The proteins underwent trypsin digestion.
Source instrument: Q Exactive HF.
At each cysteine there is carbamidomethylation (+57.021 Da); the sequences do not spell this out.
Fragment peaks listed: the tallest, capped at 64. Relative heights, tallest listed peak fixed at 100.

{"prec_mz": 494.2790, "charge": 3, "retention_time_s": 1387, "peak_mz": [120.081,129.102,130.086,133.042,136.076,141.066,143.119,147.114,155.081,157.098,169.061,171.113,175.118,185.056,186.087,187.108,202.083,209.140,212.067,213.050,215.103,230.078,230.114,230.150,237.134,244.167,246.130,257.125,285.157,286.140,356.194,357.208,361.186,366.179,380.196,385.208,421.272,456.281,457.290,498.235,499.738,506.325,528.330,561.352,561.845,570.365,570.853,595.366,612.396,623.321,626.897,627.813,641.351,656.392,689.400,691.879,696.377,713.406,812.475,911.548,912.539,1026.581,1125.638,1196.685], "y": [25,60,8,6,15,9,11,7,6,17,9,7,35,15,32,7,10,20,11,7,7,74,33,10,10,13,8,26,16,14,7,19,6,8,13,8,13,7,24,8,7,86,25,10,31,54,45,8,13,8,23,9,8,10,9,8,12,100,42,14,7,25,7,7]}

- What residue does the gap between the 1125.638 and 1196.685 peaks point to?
  Gap: 71.047 | Match: alanine (A) | Residue mass: 71.037

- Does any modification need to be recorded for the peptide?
  No, nothing to report.

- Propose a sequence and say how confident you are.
  1. VGQAVDVVGQAGRPK (99%)

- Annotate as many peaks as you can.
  [(713.406, "y7"), (129.102, "a2"), (812.475, "y8"), (257.125, "int. GQA"), (528.330, "y5"), (1026.581, "y10"), (457.290, "y4"), (357.208, "y7(2+)"), (157.098, "b2"), (285.157, "b3"), (286.140, "int. AVD"), (911.548, "y9"), (244.167, "y2"), (696.377, "y7-17"), (656.392, "y6"), (385.208, "int. AVDV"), (130.086, "y1-17"), (147.114, "y1"), (356.194, "b4"), (1125.638, "y11"), (456.281, "y9(2+)"), (1196.685, "y12")]